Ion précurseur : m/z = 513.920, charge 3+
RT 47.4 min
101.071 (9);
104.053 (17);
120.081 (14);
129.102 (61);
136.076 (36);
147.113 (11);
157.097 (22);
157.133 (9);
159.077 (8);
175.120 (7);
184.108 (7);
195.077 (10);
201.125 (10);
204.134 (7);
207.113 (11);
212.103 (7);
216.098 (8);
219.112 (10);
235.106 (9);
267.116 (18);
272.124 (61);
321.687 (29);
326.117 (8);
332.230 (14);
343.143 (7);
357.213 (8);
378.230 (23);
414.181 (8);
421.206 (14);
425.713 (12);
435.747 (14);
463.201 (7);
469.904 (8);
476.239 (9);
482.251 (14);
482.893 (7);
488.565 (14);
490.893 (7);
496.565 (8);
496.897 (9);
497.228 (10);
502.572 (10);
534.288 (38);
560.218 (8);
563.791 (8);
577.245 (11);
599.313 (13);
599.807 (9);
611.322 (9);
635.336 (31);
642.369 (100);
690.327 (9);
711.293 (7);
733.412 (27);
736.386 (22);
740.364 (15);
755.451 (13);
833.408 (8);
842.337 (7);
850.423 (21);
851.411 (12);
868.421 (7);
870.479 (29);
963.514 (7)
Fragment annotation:
| m/z | ion |
|---|---|
| 129.102 | y1-H2O |
| 534.288 | y5 |
| 136.076 | immonium Y |
| 635.336 | y6 |
| 736.386 | y7 |
| 850.423 | y8 |
| 104.053 | immonium M |
| 332.230 | y3 |
| 599.313 | y11(2+) |
| 425.713 | y8(2+) |
| 147.113 | y1 |
| 577.245 | b5 |
| 195.077 | b2-NH3 |
| 690.327 | b6 |
| 326.117 | b3-NH3 |
| 414.181 | b4 |
| 563.791 | y10(2+) |
| 560.218 | b5-NH3 |
| 833.408 | y8-NH3 |
| 204.134 | y2 |
| 343.143 | b3 |
| 184.108 | a2 |
| 212.103 | b2 |
| 463.201 | internal PMAY |
| 963.514 | y9 |
Ranking:
- NPMAYLNTTSDKGK, 99%
Theoretical neutral mass: 1538.7399 Da | Matched intensity: 39% | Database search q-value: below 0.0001 | Neutral mass: 1538.738 Da | Order taken from the database: N1-P2, S10-D11

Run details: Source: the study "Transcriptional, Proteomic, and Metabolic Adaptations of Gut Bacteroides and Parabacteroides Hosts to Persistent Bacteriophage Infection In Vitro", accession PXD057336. The proteins were cleaved with trypsin. Setup: Orbitrap Exploris 480, HCD.